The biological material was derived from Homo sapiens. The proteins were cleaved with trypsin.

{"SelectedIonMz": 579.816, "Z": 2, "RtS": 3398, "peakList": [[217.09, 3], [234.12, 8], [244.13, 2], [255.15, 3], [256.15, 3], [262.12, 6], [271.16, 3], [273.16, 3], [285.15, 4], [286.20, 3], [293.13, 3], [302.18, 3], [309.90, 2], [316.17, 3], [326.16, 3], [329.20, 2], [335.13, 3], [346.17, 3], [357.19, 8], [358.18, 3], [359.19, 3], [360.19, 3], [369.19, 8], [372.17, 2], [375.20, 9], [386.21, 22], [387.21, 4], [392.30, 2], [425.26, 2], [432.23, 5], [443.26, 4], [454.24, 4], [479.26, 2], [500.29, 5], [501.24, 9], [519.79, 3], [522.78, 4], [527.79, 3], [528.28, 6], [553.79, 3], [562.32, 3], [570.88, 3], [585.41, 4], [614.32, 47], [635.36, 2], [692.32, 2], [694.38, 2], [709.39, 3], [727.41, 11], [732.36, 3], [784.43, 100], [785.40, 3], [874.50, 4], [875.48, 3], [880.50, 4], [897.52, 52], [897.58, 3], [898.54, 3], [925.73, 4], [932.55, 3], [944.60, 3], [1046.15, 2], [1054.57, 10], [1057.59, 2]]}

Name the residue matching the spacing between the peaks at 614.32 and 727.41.
Measured gap 113.09 versus residue mass 113.08: a match to leucine or isoleucine (L/I).

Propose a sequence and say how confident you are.
NFLGLLDNPR (confidence 99%)

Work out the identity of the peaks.
234.12 a2+
255.15 y2-NH3+
262.12 b2+
357.19 b3-H2O+
358.18 b3-NH3+
369.19 y3-NH3+
375.20 b3+
386.21 y3+
432.23 b4+
501.24 y4+
528.28 b5-NH3+
614.32 y5+
709.39 y6-H2O+
727.41 y6+
784.43 y7+
880.50 y8-NH3+
897.52 y8+

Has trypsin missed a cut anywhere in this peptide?
Count: 0.